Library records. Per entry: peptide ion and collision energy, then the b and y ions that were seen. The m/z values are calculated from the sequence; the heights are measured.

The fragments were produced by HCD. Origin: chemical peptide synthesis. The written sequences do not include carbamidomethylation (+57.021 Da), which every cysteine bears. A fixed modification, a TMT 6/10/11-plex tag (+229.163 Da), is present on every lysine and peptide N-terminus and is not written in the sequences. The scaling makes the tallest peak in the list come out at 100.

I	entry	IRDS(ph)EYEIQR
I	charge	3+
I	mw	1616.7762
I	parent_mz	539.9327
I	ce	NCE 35
mass/charge,Relative,assignment
175.119,100,y1
250.181,14,b2++
303.178,13,y2
307.695,87,b3++
343.254,7,b1
354.687,2,y5++
391.194,9,b4++
416.262,36,y3
537.247,9,b6++
545.304,36,y4
601.768,23,b7++
614.382,5,b3
658.310,12,b8++
708.367,29,y5
837.410,16,y6
$$$$

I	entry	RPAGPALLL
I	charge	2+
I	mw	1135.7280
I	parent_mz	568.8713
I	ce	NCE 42
mass/charge,Relative,assignment
132.102,7,y1
245.186,16,y2
306.195,10,b4++
354.721,27,b5++
386.271,16,b1
390.240,100,b6++
446.782,63,b7++
503.324,13,b8++
526.360,2,y5
554.361,2,b3
583.381,1,y6
611.383,5,b4
708.435,4,b5
751.471,27,y8
779.473,34,b6
892.557,18,b7
1005.641,1,b8
$$$$

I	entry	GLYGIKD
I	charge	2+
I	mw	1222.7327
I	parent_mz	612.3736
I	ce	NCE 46
mass/charge,Relative,assignment
287.192,90,b1
400.276,79,b2
491.303,43,y2
563.339,48,b3
604.387,8,y3
620.361,100,b4
661.408,25,y4
733.445,23,b5
824.472,20,y5
937.556,6,y6
$$$$

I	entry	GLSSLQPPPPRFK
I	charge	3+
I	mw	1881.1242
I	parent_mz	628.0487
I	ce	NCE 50
mass/charge,Relative,assignment
287.192,33,b1
376.276,19,y1
400.276,28,b2
437.279,4,y5++
485.805,4,y6++
487.308,45,b3
523.344,21,y2
534.332,3,y7++
574.340,100,b4
679.445,1,y3
687.424,29,b5
776.498,6,y4
815.482,23,b6
873.551,12,y5
912.535,4,b7
970.604,14,y6
1067.656,15,y7
1195.715,1,y8
$$$$

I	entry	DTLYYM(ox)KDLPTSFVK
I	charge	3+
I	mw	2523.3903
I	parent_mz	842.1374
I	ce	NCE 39
mass/charge,Relative,assignment
345.197,67,b1
376.276,100,y1
446.245,77,b2
475.344,40,y2
559.329,90,b3
622.413,25,y3
709.445,33,y4
722.392,82,b4
746.961,4,y9++
752.892,10,b8++
810.492,18,y5
820.478,4,y10++
885.456,37,b5
907.545,78,y6
1020.629,30,y7
1135.656,10,y8
$$$$

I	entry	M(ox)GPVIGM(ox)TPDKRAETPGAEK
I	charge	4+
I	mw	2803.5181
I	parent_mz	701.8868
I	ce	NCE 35
mass/charge,Relative,assignment
365.718,14,y5++
376.276,12,y1
377.206,6,b1
434.227,4,b2
505.318,6,y2
515.644,100,y10+++
576.355,6,y3
586.337,32,y12+++
594.333,4,y9++
620.019,4,y13+++
630.348,14,b4
633.377,10,y4
688.038,4,y15+++
730.430,32,y5
743.432,6,b5
772.962,10,y10++
791.107,6,y18+++
800.454,8,b6
810.114,8,y19+++
830.475,4,y11++
831.477,14,y6
879.002,20,y12++
929.525,6,y13++
960.520,4,y7
1031.557,10,y8
1214.667,4,y19++
1260.617,2,b10
$$$$

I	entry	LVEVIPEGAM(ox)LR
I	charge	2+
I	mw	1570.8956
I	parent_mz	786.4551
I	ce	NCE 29
mass/charge,Relative,assignment
175.119,14,y1
288.203,3,y2
343.254,62,b1
442.323,38,b2
563.297,24,y5
571.365,47,b3
670.434,51,b4
783.518,100,b5
789.392,57,y7
902.476,16,y8
1001.545,19,y9
1009.613,24,b7
1130.587,26,y10
1137.672,6,b9
1229.656,36,y11
1397.791,3,b11
$$$$

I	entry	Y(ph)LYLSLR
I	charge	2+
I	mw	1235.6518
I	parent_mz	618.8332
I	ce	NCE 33
mass/charge,Relative,assignment
175.119,100,y1
288.203,18,y2
375.235,43,y3
473.200,16,b1
488.319,10,y4
586.284,19,b2
651.382,8,y5
749.347,38,b3
764.466,8,y6
862.431,34,b4
949.463,13,b5
1062.547,7,b6
$$$$

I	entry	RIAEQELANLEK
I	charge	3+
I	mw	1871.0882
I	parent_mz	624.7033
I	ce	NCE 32
mass/charge,Relative,assignment
309.705,4,y3++
350.221,11,b4++
376.276,39,y1
414.250,7,b5++
478.772,75,b6++
505.318,75,y2
535.314,79,b7++
570.832,82,b8++
618.402,39,y3
627.854,100,b9++
684.396,32,b10++
732.445,46,y4
748.917,18,b11++
803.482,36,y5
916.567,7,y6
956.536,14,b6
1069.620,7,b7
1140.657,7,b8
1254.700,4,b9
$$$$

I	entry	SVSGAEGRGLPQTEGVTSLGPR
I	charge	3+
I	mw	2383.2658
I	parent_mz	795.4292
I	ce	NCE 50
mass/charge,Relative,assignment
165.100,4,y3++
175.119,54,y1
272.172,27,y2
317.202,100,b1
329.193,31,y3
416.271,46,b2
442.277,19,y4
487.267,15,b8++
503.303,41,b3
515.778,8,b9++
529.309,20,y5
560.324,74,b4
572.320,25,b10++
630.357,21,y6
631.361,71,b5
684.875,16,b12++
735.399,6,b13++
760.404,40,b6
786.447,46,y8
799.920,11,b14++
817.425,17,b7
828.431,20,b15++
915.489,16,y9
928.489,16,b17++
941.492,7,y19++
973.526,5,b8
1016.537,26,y10
1144.596,10,y11
1241.648,36,y12
$$$$